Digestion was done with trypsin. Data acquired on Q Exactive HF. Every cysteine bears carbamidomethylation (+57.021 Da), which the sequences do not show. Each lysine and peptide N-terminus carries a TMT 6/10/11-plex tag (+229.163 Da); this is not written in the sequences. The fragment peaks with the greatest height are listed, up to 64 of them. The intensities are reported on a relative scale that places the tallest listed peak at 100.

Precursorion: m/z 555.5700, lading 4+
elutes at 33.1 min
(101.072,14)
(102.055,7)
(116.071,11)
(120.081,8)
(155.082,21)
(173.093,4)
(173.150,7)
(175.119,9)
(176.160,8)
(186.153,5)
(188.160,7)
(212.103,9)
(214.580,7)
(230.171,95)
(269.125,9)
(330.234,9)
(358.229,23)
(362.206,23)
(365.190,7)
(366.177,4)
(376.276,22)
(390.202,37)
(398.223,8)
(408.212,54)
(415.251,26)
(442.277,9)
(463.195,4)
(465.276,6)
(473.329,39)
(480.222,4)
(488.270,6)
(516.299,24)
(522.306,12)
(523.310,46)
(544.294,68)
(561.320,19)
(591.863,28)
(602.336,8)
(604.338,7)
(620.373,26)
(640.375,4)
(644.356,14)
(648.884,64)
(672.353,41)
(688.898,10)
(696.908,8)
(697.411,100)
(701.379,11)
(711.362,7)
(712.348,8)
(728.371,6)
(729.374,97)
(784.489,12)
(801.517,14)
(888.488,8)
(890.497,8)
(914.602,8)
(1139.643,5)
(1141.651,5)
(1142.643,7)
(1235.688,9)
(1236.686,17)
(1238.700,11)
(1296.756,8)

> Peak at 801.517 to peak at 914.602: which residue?
Gap: 113.085 | Match: leucine or isoleucine (L/I) | Residue mass: 113.084

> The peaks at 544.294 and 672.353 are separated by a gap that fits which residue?
Observed 128.059, residue mass 128.059, matched to glutamine (Q).

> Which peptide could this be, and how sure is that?
QGEQGPPGGPGNIATRPK
Confidence in the match: 0.90

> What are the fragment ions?
697.411 y12++; 729.374 b5; 230.171 whole tag; 544.294 b3; 648.884 y11++; 672.353 b4; 473.329 y2; 591.863 y9++; 415.251 b2; 620.373 y10++; 516.299 a3; 358.229 b1; 376.276 y1; 155.082 internal-GP; 644.356 a4; 801.517 y5; 101.072 imm. Q; 784.489 y5-NH3; 701.379 a5; 688.898 y12-NH3++; 212.103 internal-PGG; 269.125 internal-PGN; 442.277 internal-IATR; 330.234 a1; 398.223 b2-NH3; 602.336 y16+++; 712.348 b5-NH3; 914.602 y6; 1296.756 y11; 102.055 imm. E; 711.362 b5-H2O; 465.276 y12+++; 173.093 internal-AT; 366.177 internal-PGGPG; 640.375 y11-NH3++; 480.222 internal-PGGPGN

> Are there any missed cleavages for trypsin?
Missed sites: 0.